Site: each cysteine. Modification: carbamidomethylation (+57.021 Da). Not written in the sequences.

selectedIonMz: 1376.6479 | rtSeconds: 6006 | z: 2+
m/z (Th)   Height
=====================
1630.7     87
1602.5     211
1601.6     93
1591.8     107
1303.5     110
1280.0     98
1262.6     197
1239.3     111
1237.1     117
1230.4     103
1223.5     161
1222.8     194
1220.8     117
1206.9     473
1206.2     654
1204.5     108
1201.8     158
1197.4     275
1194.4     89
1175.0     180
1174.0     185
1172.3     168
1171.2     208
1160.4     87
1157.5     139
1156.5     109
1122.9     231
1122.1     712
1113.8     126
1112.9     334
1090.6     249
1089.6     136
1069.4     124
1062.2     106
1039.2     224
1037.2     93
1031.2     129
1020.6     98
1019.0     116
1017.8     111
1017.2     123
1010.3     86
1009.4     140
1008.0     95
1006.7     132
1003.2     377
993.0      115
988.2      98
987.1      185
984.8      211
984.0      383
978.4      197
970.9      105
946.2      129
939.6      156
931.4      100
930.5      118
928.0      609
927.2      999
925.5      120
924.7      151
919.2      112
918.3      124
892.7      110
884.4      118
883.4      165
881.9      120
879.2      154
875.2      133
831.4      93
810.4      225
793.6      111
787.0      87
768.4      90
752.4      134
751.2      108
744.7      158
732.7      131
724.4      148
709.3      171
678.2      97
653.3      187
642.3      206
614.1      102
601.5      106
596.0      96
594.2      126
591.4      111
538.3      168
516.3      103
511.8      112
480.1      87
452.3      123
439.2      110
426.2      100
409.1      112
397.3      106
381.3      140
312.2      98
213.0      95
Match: IDIPAPDVNTN[Deamidated]GQIM[Oxidation]SWMVDEYVK 45%; else IDIPAPDVN[Deamidated]TNGQIM[Oxidation]SWMVDEYVK 35%
The peaks do not settle the modification site.
Precursor neutral mass: 2751.281 Da
Peak annotations (first sequence): 409.1 y3, 439.2 b4, 538.3 y4, 653.3 y5, 752.4 y6, 883.4 y7, 884.4 y7 13C, 918.3 b9-NH3, 1069.4 y8, 1112.9 y19-H2O^2+, 1122.1 y19^2+, 1156.5 y9, 1157.5 y20^2+, 1206.2 y21^2+, 1262.6 y22^2+, 1303.5 y10, 1601.6 y13

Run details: In terms of species, the sample is from Filifactor alocis. Plate-grown cells (FAA, anaerobic, 3 days) suspended in PBS, digested with PreOmics iST kit; nano-LC C18 (EASY-Spray) 110 min gradient, Orbitrap Fusion DDA, HCD ion trap MS/MS; pooled reference sample for Progenesis label-free quantification. Proteolytic enzyme: trypsin. Fragment spectra were generated by HCD and measured on Orbitrap Fusion. Expect fragment mass errors of up to 0.5 m/z.